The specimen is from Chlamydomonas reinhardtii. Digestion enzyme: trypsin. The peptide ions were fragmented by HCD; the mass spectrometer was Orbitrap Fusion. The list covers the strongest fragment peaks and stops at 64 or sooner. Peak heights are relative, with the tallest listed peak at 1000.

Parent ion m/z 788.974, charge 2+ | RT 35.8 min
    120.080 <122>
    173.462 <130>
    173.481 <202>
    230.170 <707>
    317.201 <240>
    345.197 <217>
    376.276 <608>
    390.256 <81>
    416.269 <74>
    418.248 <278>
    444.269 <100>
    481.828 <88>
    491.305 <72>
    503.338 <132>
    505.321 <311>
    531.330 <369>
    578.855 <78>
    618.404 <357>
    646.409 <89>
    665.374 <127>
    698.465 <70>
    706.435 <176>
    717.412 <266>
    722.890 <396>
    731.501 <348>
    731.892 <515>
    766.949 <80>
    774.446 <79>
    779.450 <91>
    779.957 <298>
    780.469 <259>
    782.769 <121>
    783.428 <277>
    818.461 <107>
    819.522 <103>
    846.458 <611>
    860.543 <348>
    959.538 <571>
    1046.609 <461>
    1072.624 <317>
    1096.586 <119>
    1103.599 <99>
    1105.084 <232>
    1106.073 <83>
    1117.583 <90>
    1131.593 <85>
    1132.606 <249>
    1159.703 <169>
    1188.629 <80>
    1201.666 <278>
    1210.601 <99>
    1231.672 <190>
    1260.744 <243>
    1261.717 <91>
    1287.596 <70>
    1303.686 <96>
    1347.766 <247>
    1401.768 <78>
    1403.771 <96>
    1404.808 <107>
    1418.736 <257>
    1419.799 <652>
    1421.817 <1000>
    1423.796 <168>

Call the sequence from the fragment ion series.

Precursor m/z 788.974 at 2+ works out to 1575.933 Da neutral mass.

y ladder, read from the C-terminal end, beginning with water plus a proton (19.018):
y1 376.276: +357.258 = K(+229.16)
y2 505.321: +129.045 = E
y3 618.404: +113.083 = L/I
y5 860.543: +242.139 = perhaps E + L/I (order unknown)
y6 1046.609: +186.066 = W
y7 1159.703: +113.094 = L/I
y8 1260.744: +101.041 = T
Between the last y ion and the whole peptide (MH+): 316.20 = S with the terminal +229.16

Series: b; read from: N-terminus; start: a proton (1.007):
b1 317.201: +316.194 = S with the terminal +229.16
b2 418.248: +101.047 = T
b3 531.330: +113.082 = L/I
b4 717.412: +186.082 = W
b5 846.458: +129.046 = E
b6 959.538: +113.080 = L/I
b7 1072.624: +113.086 = L/I
b8 1201.666: +129.042 = E
From the final b ion to the whole peptide (MH+ minus water): 357.26 = K(+229.16)

Matched to (tmt)-STLWELLEK(tmt), 1575.928 Da calc. Caveat: nothing in these steps tells L from I.

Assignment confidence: very high
Fragment assignments: 230.17 = intact tag, 317.20 = b(1), 376.28 = y(1), 390.26 = a(2), 418.25 = b(2), 503.34 = a(3), 505.32 = y(2), 531.33 = b(3), 618.40 = y(3), 717.41 = b(4), 779.96 = prec-H2O++, 780.47 = prec-NH3++, 818.46 = a(5), 846.46 = b(5), 860.54 = y(5), 959.54 = b(6), 1046.61 = y(6), 1072.62 = b(7), 1159.70 = y(7), 1201.67 = b(8), 1260.74 = y(8)